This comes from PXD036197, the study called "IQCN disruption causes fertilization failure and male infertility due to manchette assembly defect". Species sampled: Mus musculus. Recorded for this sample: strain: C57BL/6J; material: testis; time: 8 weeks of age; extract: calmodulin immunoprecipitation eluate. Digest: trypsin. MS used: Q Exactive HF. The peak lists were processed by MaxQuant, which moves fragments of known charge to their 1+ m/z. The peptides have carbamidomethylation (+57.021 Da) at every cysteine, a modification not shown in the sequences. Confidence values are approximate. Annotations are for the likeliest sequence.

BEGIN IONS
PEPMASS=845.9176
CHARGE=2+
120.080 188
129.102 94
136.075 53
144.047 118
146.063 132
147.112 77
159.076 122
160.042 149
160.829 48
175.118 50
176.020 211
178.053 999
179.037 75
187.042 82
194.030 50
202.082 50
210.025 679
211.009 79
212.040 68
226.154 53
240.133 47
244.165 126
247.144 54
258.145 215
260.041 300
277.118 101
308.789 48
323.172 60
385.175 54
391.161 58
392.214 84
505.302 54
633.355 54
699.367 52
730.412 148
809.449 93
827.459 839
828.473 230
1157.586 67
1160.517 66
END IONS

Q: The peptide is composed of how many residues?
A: It has 17 residues.

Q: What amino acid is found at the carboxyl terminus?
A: The residue is lysine (K).

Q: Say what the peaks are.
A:
- immonium F, 120.08
- y1-H2O, 129.10
- y1, 147.11
- b2, 159.08
- b3-H2O, 240.13
- b3, 258.15
- internal PPGA, 323.17
- internal FEN, 391.16
- y4, 392.21
- y5, 505.30
- y7, 633.36
- y8, 730.41
- y9-H2O, 809.45
- y9, 827.46
- y12, 1157.59

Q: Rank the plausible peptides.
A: SAVFENSEPPGALTSGK (prob. 0.99)

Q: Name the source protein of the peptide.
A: Neurabin-1 (Ppp1r9a, H3BJD6), residues 206 to 222.